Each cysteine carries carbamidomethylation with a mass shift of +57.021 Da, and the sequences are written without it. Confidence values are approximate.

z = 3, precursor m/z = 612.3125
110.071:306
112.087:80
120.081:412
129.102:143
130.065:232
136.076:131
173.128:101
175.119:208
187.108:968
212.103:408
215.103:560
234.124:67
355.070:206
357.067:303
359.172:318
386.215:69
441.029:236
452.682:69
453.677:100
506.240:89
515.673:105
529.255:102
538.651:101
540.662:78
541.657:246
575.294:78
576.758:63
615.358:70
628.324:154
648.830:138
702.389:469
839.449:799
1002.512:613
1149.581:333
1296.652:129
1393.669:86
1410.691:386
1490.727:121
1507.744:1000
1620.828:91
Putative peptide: DVLPNFFYHSNQVVR (confident, 99%)
Modified residues: none
Elemental formula: C85H123N23O23
Theoretical neutral mass: 1833.9162 Da
Error: -0.3 ppm
Bonds covered: 10 of 14
From protein: Acetyl-CoA carboxylase 1 (ACACA, Q13085)
Peptide ends: one end was not made by the enzyme
Order taken from the database: D1-V2, N11-V14
Interpreted peaks:
175.119	y1
615.358	y5
702.389	y6
839.449	y7
1002.512	y8
1149.581	y9
575.294	y9^2
1296.652	y10
648.830	y10^2
1410.691	y11
1507.744	y12
1620.828	y13
215.103	b2
1393.669	y11-NH3
1490.727	y12-NH3
187.108	a2
212.103	internal-PN
359.172	internal-PNF
506.240	internal-PNFF
110.071	immonium H
112.087	immonium R-NH3
120.081	immonium F
136.076	immonium Y

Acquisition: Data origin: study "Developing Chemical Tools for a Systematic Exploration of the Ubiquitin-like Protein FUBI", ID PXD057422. The sample analysed here came from Homo sapiens. The sample: strain: HEK293T; material: cell lysate pulldown; extract: neutravidin affinity pulldown. The sample was digested using trypsin. Instrument used: Orbitrap Exploris 480. Multiply charged fragments may be listed at their singly charged m/z, since the data were charge-deconvoluted.